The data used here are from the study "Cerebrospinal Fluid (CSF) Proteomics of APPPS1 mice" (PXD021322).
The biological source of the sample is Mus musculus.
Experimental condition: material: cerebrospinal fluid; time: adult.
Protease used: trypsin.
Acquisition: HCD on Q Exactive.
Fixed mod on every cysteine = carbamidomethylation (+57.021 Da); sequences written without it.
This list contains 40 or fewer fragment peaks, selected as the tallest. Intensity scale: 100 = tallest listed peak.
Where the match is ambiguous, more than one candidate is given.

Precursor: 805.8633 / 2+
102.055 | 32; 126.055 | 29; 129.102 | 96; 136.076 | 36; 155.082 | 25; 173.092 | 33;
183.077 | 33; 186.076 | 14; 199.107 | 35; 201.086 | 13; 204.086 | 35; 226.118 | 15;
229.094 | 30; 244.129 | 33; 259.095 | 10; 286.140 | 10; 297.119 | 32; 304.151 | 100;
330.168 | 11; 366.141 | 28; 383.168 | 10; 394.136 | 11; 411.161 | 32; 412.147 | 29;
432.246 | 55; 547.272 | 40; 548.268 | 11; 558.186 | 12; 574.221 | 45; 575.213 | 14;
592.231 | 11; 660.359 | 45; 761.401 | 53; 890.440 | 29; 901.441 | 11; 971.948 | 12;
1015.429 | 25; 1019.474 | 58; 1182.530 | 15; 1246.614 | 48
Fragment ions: 304.151 y3 +PTS, 432.246 y4 +K, 547.272 y5 +D, 660.359 y6 +L, 761.401 y7 +T, 890.440 y8 +E, 1019.474 y9 +E, 1182.530 y10 +Y, 201.086 b2 +EA, 592.231 b5 +NNY, 286.140 y3-H2O, 183.077 b2-H2O, 297.119 b3-H2O, 411.161 b4-H2O, 412.147 b4-NH3, 574.221 b5-H2O, 575.213 b5-NH3, 102.055 a1, 173.092 a2, 199.107 internal-PT, 229.094 internal-NN, 244.129 internal-DK, 136.076 Y immonium
Candidate peptides:
  EANNYEETLDKPTS, near certain
Mods: none
Formula: C67H103N17O29
Bond coverage: 9 of 13
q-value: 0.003
Measured neutral mass: 1609.712 Da
Cleavage: one end was not made by the enzyme